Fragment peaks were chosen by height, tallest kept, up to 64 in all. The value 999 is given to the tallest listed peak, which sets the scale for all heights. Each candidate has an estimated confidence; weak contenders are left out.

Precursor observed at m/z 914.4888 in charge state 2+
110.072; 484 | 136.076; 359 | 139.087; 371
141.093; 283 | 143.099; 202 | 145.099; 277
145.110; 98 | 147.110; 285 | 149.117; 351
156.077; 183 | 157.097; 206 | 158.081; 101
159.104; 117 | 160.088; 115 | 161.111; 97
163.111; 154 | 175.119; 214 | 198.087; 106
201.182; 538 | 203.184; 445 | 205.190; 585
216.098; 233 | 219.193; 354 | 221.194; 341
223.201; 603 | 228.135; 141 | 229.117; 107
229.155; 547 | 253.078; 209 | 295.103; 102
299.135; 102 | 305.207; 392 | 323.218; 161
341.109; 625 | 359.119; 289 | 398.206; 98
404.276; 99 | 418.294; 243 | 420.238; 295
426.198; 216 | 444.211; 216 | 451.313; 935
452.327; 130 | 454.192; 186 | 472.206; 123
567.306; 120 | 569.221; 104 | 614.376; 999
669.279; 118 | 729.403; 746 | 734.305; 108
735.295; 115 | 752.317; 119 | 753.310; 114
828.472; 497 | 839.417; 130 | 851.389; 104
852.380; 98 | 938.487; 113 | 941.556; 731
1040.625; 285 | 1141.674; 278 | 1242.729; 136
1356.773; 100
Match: EGGDLNTTVLVDYK[iTRAQ8plex], confident
PTMs: an iTRAQ 8-plex tag on K14 | Formula: C73[13C]7H130N19[15N]O28 | Precursor error: +3.4 ppm | Backbone bonds with an ion: 10 of 13 | From protein: Calx-beta domain-containing protein (C7M84_009545, A0A3R7PHL7) | Residues: 362-375 | Species: Penaeus vannamei
Peaks accounted for:
451.313  y1+
614.376  y2+
729.403  y3+
828.472  y4+
941.556  y5+
1040.625  y6+
1141.674  y7+
1242.729  y8+
1356.773  y9+
359.119  b4+
472.206  b5+
341.109  b4-H2O+
454.192  b5-H2O+
569.221  b6-NH3+
669.279  b7-H2O+
216.098  a3+
136.076  imm. Y

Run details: In terms of species, the sample is from Penaeus vannamei. The peptides result from digestion with trypsin. The mass spectrometer was Q Exactive HF.